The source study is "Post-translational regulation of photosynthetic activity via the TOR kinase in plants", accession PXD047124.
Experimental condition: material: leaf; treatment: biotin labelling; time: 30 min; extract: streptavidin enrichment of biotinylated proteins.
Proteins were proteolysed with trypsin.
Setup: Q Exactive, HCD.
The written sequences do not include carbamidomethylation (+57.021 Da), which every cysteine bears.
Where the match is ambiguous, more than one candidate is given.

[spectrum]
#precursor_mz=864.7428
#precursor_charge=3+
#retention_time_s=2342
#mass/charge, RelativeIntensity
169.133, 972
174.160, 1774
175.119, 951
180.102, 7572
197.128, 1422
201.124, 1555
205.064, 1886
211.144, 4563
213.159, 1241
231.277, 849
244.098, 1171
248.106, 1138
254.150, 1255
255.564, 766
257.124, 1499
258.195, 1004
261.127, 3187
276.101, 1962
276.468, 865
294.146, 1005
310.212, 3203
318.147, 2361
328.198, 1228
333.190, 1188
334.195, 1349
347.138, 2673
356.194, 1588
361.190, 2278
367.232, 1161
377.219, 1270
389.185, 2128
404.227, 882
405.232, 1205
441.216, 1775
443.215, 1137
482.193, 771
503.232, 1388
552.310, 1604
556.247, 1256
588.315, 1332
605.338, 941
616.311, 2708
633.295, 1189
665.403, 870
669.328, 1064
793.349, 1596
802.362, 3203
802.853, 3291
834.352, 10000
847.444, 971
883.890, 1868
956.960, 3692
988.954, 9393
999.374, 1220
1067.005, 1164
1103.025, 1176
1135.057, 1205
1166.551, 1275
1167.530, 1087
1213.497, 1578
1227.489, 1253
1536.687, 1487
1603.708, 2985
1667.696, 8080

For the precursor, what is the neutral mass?
Take the m/z, subtract 1.00728, multiply what remains by 3, and you get 2591.207 Da.

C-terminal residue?
Lysine (K).

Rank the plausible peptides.
IM(ox)GAAGVPLVPGYHGDEQDIDFM(ox)K (prob. 99%)

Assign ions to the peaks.
m/z 197.13: b2-CH4SO
m/z 254.15: b3-CH4SO
m/z 257.12: internal GAAG
m/z 261.13: b2
m/z 276.10: internal M(ox)GA
m/z 294.15: y2
m/z 310.21: internal VPL
m/z 318.15: b3
m/z 347.14: internal M(ox)GAA
m/z 361.19: a4
m/z 367.23: internal GVPL
m/z 377.22: y3-CH4SO
m/z 389.19: b4
m/z 441.22: y3
m/z 552.31: b7-CH4SO
m/z 556.25: y4
m/z 588.32: a7
m/z 616.31: b7
m/z 669.33: y5
m/z 834.35: y14 2+
m/z 883.89: y15 2+
m/z 956.96: y17-CH4SO 2+
m/z 988.95: y17 2+
m/z 1067.01: y19 2+
m/z 1166.55: y22 2+
m/z 1213.50: y10
m/z 1603.71: y14-CH4SO
m/z 1667.70: y14

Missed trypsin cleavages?
None present.

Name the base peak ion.
m/z 834.352, ion y14 2+, the last 14 residues (PGYHGDEQDIDFMK), charge 2+.

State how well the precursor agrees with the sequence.
Referenced to the computed m/z of 864.7418, the error is +1.1 ppm.